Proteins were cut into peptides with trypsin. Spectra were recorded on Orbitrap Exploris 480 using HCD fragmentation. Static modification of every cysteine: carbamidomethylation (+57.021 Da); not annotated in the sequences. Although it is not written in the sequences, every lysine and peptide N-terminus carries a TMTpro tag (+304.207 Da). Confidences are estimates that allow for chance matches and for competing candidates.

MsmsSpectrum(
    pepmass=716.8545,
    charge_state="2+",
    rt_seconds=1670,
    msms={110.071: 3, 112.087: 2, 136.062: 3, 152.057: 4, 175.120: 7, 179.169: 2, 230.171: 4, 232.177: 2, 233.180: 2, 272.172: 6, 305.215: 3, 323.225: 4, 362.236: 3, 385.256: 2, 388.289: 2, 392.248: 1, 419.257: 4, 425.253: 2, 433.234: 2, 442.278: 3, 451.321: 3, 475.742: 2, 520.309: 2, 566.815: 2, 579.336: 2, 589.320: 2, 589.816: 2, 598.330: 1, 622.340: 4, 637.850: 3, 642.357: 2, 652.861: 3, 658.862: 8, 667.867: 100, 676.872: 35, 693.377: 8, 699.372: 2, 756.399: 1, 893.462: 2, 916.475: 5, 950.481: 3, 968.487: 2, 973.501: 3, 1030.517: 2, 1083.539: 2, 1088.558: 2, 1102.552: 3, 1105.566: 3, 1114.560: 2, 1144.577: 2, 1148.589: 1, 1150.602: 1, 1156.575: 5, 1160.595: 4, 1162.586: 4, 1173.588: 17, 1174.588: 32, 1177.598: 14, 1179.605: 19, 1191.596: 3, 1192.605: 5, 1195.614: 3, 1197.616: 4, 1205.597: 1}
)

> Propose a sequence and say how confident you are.
* GGPGS(+79.97)GGHGPLR: 0.99

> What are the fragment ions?
imm. H 110.071
imm. R-NH3 112.087
y1 175.120
whole tag 305.215
b1 362.236
y3 385.256
b2 419.257
y4-NH3 425.253
y4 442.278
b9-H3PO4++ 475.742
y5 579.336
b5-H3PO4 642.357
precursor-H3PO4++ 667.867
y7 693.377
b6-H3PO4 699.372
b7-H3PO4 756.399
b8-H3PO4 893.462
y10-H3PO4 916.475
b9-H3PO4 950.481
y11-H3PO4 973.501